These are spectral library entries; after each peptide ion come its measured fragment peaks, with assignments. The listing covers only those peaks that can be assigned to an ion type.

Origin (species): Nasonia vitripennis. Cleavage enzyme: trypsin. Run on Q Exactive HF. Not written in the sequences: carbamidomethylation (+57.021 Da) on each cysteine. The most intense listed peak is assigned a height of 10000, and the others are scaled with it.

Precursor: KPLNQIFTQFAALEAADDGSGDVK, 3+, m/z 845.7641
185.128/864 [internal-AL] 215.138/704 [internal-LE-CO] 219.112/598 [internal-FA] 230.113/1042 [internal-TQ] 242.150/828 [internal-QI]
243.107/944 [internal-NQ] 243.133/1312 [internal-LE] 246.181/2024 [y2] 314.171/1005 [internal-ALE] 377.178/918 [internal-FTQ]
418.231/1151 [y4] 453.245/600 [internal-PLNQ] 505.259/661 [y5] 526.797/730 [b9-H2O²⁺] 527.290/597 [b9-NH3²⁺]
535.802/735 [b9²⁺] 562.282/3904 [y6] 566.327/1028 [internal-PLNQI] 581.343/855 [b5] 600.333/581 [b10-H2O²⁺]
600.825/651 [b10-NH3²⁺] 609.337/1666 [b10²⁺] 636.347/1082 [b11-NH3²⁺] 644.854/1569 [b11²⁺] 671.367/927 [b12-H2O²⁺]
671.865/1079 [b12-NH3²⁺] 677.305/3193 [y7] 680.375/1786 [b12²⁺] 694.424/1721 [b6] 713.401/721 [internal-PLNQIF]
792.332/5498 [y8] 841.489/1471 [b7] 863.372/7812 [y9] 934.410/10000 [y10] 942.535/1148 [b8]
1045.437/1965 [y11-H2O] 1063.450/7959 [y11] 1070.598/2964 [b9] 1176.536/3748 [y12] 1217.663/1105 [b10]
1247.573/3010 [y13] 1288.701/1780 [b11] 1318.612/1198 [y14] 1359.741/2935 [b12] 1465.667/605 [y15]
Assignment confidence: near certain, 99%

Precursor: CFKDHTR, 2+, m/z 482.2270
84.081/4257 [K-NH3 immonium] 110.072/584 [H immonium] 133.043/2382 [a1] 158.092/2198 [y1-NH3] 175.119/3827 [y1]
276.166/2042 [y2] 280.112/10000 [a2] 308.107/1048 [b2] 328.676/748 [y5²⁺] 402.214/3384 [y6²⁺]
413.226/5771 [y3] 473.219/1144 [p-H2O²⁺] 473.717/4774 [p-NH3²⁺] 528.250/5440 [y4] 551.226/794 [b4]
656.347/6966 [y5] 803.417/736 [y6]
Assignment confidence: near certain, 99%

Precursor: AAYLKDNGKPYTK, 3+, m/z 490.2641
115.087/4331 [a2] 129.102/10000 [y1-H2O] 130.087/1464 [y1-NH3] 136.076/6416 [Y immonium] 143.081/2224 [b2]
147.113/2515 [y1] 186.123/406 [internal-GK] 207.113/644 [internal-AY-CO] 226.154/729 [internal-KP] 230.150/534 [y2-H2O]
233.128/607 [internal-PY-CO] 235.109/519 [internal-AY] 242.186/595 [internal-LK] 248.161/1401 [y2] 249.160/1509 [internal-YL-CO]
254.641/464 [y4²⁺] 261.124/568 [internal-PY] 277.154/271 [internal-YL] 306.145/947 [b3] 362.170/555 [internal-PYT]
404.219/275 [y7²⁺] 411.223/560 [y3] 442.905/789 [y11³⁺] 508.276/4021 [y4] 516.778/458 [y9-H2O²⁺]
517.270/653 [y9-NH3²⁺] 520.273/258 [internal-YLKD] 525.781/2896 [y9²⁺] 573.322/258 [y10-H2O²⁺] 582.326/2117 [y10²⁺]
654.849/278 [y11-H2O²⁺] 662.349/751 [b6] 663.856/2634 [y11²⁺] 699.375/918 [y12²⁺] 807.433/715 [y7]
922.461/1663 [y8] 1050.559/848 [y9]
Assignment confidence: near certain, 99%